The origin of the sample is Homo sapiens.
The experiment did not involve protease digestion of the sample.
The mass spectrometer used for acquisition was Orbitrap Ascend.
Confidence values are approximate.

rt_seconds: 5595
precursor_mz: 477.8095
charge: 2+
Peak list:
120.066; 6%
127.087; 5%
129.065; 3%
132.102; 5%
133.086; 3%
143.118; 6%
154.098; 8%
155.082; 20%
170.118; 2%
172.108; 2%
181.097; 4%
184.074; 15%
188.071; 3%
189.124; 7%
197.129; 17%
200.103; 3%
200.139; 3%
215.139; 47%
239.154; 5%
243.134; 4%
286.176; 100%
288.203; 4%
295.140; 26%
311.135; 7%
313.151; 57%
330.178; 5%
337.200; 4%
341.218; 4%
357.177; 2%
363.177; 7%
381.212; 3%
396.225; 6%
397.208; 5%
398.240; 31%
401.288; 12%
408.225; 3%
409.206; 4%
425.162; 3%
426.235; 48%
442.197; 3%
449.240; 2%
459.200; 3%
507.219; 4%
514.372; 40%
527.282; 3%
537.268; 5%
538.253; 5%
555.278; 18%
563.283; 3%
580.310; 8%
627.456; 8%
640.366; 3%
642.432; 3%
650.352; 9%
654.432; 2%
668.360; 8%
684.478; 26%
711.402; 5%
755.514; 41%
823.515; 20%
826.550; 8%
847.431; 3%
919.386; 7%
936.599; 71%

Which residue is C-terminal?
It is leucine or isoleucine (L/I).

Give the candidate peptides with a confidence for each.
QAAGILLRL
Confidence: 99%

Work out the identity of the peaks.
132.102 = y1+, 172.108 = a2+, 200.103 = b2+, 288.203 = y2+, 311.135 = b4-NH3+, 401.288 = y3+, 514.372 = y4+, 627.456 = y5+, 684.478 = y6+, 755.514 = y7+, 823.515 = b8+, 826.550 = y8+

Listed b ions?
b2 and b8.

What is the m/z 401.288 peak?
Ion: y3+. m/z: 401.288. Corresponds to the last 3 residues (LRL), charge 1+.